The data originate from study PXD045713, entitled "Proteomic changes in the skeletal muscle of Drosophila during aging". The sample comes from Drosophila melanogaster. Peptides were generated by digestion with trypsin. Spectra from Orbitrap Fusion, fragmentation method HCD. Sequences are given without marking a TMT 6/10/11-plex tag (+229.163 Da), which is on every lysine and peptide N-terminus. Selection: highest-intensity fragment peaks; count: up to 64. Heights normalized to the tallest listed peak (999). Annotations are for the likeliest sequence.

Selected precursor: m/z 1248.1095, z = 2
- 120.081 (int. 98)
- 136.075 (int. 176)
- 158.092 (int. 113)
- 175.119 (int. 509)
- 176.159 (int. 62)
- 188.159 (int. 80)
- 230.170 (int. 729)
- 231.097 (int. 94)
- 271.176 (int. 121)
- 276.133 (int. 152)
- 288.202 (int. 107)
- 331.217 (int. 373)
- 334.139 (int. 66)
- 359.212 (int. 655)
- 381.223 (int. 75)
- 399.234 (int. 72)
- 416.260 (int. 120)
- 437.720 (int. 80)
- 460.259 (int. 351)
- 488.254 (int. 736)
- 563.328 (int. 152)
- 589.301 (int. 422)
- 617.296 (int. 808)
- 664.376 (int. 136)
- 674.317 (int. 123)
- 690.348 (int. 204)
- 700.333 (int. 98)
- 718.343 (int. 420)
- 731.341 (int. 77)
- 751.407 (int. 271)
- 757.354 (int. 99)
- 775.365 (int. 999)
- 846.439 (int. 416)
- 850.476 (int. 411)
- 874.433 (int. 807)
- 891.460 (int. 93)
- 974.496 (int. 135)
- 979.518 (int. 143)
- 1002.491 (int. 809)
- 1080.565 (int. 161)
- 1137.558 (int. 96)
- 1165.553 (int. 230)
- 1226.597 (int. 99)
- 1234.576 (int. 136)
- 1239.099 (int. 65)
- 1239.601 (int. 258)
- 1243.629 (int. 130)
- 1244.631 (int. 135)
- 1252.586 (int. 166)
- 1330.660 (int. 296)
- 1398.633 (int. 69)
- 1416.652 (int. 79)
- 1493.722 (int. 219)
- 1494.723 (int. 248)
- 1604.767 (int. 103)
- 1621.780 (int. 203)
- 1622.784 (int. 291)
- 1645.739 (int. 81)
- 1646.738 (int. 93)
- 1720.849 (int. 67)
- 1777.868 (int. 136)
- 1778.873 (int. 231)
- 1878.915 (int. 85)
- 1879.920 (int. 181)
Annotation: 175.119 [y1], 288.202 [y2], 416.260 [y3], 563.328 [y4], 664.376 [y5], 751.407 [y6], 850.476 [y7], 979.518 [y8], 1080.565 [y9], 1243.629 [y10], 1330.660 [y11], 1493.722 [y12], 1621.780 [y13], 1720.849 [y14], 1777.868 [y15], 1878.915 [y16], 359.212 [b1], 488.254 [b2], 617.296 [b3], 718.343 [b4], 775.365 [b5], 874.433 [b6], 1002.491 [b7], 1165.553 [b8], 1252.586 [b9], 1645.739 [b12], 158.092 [y1-NH3], 271.176 [y2-NH3], 399.234 [y3-NH3], 1226.597 [y10-NH3], 1604.767 [y13-NH3], 700.333 [b4-H2O], 757.354 [b5-H2O], 1234.576 [b9-H2O], 1398.633 [b10-NH3], 331.217 [a1], 460.259 [a2], 589.301 [a3], 690.348 [a4], 846.439 [a6], 974.496 [a7], 1137.558 [a8], 1239.099 [parent-H2O^2], 1239.601 [parent-NH3^2], 231.097 [int(ET)], 276.133 [int(FQ)], 120.081 [imm. F], 136.075 [imm. Y], 230.170 [whole tag], 1244.631 [y10+i], 1494.723 [y12+i], 1622.784 [y13+i], 1646.738 [b12+i], 1778.873 [y15+i], 1879.920 [y16+i]
Peptide matches:
  EEETGVQYSYTEVSTFQIR, almost certain, 99%
PTMs: only the fixed ones | Elemental formula: C107[13C]4H168N25[15N]O39 | Calculated mass: 2494.2067 Da | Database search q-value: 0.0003 | Precursor neutral mass: 2494.204 Da | Order taken from the database: none